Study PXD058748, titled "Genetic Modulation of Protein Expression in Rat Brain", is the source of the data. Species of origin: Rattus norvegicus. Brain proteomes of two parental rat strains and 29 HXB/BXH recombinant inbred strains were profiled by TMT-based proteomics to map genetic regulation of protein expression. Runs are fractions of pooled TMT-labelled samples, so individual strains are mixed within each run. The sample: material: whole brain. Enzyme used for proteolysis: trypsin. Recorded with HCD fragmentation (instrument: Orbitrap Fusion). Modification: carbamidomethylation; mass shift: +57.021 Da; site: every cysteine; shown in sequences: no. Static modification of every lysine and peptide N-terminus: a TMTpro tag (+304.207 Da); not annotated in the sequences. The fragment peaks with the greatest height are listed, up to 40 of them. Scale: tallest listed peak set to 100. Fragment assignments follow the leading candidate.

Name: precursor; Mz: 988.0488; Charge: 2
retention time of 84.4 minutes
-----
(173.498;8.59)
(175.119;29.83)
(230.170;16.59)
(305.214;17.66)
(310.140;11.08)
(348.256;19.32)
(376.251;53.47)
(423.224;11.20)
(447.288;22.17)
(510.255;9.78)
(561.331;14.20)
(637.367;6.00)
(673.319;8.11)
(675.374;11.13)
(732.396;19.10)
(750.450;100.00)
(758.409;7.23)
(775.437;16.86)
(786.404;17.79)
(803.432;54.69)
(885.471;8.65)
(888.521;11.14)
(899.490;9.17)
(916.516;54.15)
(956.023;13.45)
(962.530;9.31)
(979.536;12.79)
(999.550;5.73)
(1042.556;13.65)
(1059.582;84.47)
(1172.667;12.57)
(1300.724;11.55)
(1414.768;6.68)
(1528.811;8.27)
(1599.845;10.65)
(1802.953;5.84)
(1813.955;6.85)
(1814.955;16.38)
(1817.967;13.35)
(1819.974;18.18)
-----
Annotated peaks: 175.119: y1; 637.367: y5; 750.450: y6; 962.530: y8; 1059.582: y9; 1172.667: y10; 1300.724: y12; 1414.768: y13; 1528.811: y14; 1599.845: y15; 376.251: b1; 447.288: b2; 561.331: b3; 675.374: b4; 732.396: b5; 803.432: b6; 916.516: b7; 1042.556: y9-NH3; 786.404: b6-NH3; 899.490: b7-NH3; 348.256: a1; 775.437: a6; 888.521: a7; 979.536: p-NH3(2+); 310.140: internal-PPD; 423.224: internal-LPPD; 510.255: internal-PPDLS; 673.319: internal-PPDLSY; 305.214: intact tag
Likeliest peptide: AANNGALPPDLSYIVR (confidence 0.99)
Mods: only the fixed ones
Backbone bonds with an ion: 11 of 15
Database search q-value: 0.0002
Protein's organism: Rattus norvegicus
Neutral mass: 1974.083 Da
Residues the ladder does not order: P9-D10, S12-V15